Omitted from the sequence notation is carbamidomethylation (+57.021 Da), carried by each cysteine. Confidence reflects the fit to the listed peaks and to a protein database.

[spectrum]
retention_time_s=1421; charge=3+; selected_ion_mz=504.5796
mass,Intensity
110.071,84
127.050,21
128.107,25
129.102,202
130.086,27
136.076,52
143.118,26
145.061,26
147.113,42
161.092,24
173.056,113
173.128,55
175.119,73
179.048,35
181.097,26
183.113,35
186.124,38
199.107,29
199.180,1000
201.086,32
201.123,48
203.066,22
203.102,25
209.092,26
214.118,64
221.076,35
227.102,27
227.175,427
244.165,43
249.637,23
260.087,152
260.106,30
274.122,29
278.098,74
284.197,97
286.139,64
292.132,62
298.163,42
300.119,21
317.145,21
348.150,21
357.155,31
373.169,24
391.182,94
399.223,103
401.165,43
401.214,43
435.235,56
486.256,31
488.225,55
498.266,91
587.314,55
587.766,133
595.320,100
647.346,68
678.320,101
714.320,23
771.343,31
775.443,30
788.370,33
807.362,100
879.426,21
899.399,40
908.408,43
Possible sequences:
1. EPAAHPEGQPPPER (confidence 90%)
Formula: C65H98N20O22 | Calculated monoisotopic mass: 1510.7165 Da | Explained intensity: 15% | Cleavages seen: 5 of 13 | From protein: Retinal-specific phospholipid-transporting ATPase ABCA4 (ABCA4, F1MWM0) | Protein's organism: Bos taurus | Observed mass: 1510.717 Da
Labelled peaks:
110.07	imm(H)
175.12	y(1)
199.11	a(2)
209.09	b(2)-18
227.10	b(2)
249.64	y(4)(2+)
298.16	y(5)(2+)
401.21	y(3)
488.23	b(5)-18
498.27	y(4)
595.32	y(5)
714.32	b(7)-18
771.34	b(8)-18
899.40	b(9)-18

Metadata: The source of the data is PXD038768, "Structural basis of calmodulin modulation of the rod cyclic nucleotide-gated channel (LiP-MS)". Sample source (organism): Bos taurus. Conditions of this sample: material: rod outer segment membranes. The proteins were cleaved with trypsin. Setup: Orbitrap Exploris 480, HCD.